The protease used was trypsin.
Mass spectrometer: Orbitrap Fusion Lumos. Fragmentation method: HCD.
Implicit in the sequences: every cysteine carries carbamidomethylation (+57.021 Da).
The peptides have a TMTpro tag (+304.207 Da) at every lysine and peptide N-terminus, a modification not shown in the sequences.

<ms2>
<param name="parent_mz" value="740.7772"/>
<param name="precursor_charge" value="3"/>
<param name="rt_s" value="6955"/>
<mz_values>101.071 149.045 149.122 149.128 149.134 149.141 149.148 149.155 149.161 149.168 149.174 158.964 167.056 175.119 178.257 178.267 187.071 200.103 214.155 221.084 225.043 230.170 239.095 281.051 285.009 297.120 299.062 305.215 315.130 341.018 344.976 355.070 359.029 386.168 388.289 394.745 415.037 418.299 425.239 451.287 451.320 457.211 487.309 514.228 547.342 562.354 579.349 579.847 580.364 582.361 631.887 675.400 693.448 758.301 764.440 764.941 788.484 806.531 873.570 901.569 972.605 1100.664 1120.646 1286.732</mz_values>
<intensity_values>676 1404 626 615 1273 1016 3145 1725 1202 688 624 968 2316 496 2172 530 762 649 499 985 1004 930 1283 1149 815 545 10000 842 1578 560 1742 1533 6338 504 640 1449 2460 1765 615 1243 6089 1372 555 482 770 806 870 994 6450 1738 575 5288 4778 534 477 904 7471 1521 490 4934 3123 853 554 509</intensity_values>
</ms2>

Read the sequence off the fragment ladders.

The neutral mass of the precursor (m/z 740.7772, 3+) is 2219.310 Da.

For the y series, read from the C-terminus and start from water plus a proton (19.018):
y1 451.320: +432.302 = K(+304.21)
y2 580.364: +129.044 = E
y3 693.448: +113.084 = L/I
y4 806.531: +113.083 = L/I
y? 1120.646: +314.115 = a gap that this step does not resolve
End of the y ladder to MH+: 1099.67 = a gap that this step does not resolve

Starting from a proton (1.007), the b series reads from the N-terminus:
b1 418.299: +417.292 = L/I with the terminal +304.21
b2 547.342: +129.043 = E
b3 675.400: +128.058 = Q
b4 788.484: +113.084 = L/I
b5 901.569: +113.085 = L/I
b6 972.605: +71.036 = A
b7 1100.664: +128.059 = Q
b? 1286.732: +186.068 = a gap, perhaps W, or A + D, or E + G

b 1286.732 plus y 806.531 differs from the neutral mass plus two protons by 128.06 = Q

The steps fix LEQLLAQ[186.068]QLLEK, where a mass stands for residues that they leave open. L is written for L/I.

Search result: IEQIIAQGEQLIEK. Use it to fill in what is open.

186.068: GE, 186.064 by calculation
The peptide's calculated mass is 2219.302 Da.

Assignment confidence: 0.99
Labelled peaks: 451.320 = y(1)+; 580.364 = y(2)+; 693.448 = y(3)+; 806.531 = y(4)+; 1120.646 = y(7)+; 418.299 = b(1)+; 547.342 = b(2)+; 675.400 = b(3)+; 788.484 = b(4)+; 901.569 = b(5)+; 972.605 = b(6)+; 1100.664 = b(7)+; 1286.732 = b(9)+; 562.354 = y(2)-H2O+; 873.570 = a(5)+; 187.071 = int. GE; 200.103 = int. AQ; 297.120 = int. QGE-H2O; 315.130 = int. QGE; 386.168 = int. AQGE; 101.071 = immonium Q; 305.215 = whole tag